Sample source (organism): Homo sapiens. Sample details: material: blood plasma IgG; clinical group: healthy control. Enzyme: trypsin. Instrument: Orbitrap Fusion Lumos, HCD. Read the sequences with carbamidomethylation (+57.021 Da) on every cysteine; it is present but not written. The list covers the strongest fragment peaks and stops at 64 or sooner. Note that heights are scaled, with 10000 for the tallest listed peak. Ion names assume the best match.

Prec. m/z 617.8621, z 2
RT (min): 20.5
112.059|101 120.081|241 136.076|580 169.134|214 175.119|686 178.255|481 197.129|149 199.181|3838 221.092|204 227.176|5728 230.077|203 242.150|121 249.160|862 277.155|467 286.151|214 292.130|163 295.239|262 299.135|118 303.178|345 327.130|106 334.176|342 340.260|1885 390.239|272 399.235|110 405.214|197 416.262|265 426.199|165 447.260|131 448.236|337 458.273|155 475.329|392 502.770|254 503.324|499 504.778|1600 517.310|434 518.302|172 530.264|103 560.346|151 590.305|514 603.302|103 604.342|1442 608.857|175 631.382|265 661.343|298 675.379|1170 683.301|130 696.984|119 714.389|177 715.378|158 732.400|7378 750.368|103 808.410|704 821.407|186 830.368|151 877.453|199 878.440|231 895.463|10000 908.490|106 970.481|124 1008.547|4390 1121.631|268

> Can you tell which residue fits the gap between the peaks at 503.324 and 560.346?
The two peaks differ by 57.022; this matches glycine (G), residue mass 57.021.

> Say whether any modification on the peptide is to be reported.
Negative.

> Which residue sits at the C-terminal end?
G, glycine.

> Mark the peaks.
517.31 (y(5)), 604.34 (y(6) +S), 675.38 (y(7) +A), 732.40 (y(8) +G), 895.46 (y(9) +Y), 448.24 (y(9)(2+)), 1008.55 (y(10) +I), 504.78 (y(10)(2+)), 1121.63 (y(11) +L), 227.18 (b(2) +LL), 340.26 (b(3) +I), 503.32 (b(4) +Y), 560.35 (b(5) +G), 631.38 (b(6) +A), 714.39 (y(8)-H2O), 715.38 (y(8)-NH3), 877.45 (y(9)-H2O), 878.44 (y(9)-NH3), 199.18 (a(2)), 475.33 (a(4)), 608.86 (parent-H2O(2+)), 221.09 (int YG), 249.16 (int IY-CO), 277.16 (int IY), 292.13 (int YGA), 334.18 (int IYG), 390.24 (int LIY), 405.21 (int IYGA), 447.26 (int LIYG), 136.08 (imm. Y)

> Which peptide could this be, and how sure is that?
LLIYGASIRATG (99%)

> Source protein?
Immunoglobulin kappa variable 3D-15 (IGKV3D-15, A0A087WSY6), residues 66 to 77.

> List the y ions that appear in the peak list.
y5, y6, y7, y8, y9, y10 and y11.

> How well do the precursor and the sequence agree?
The theoretical value, m/z 617.8613, yields a relative error of +1.2 ppm.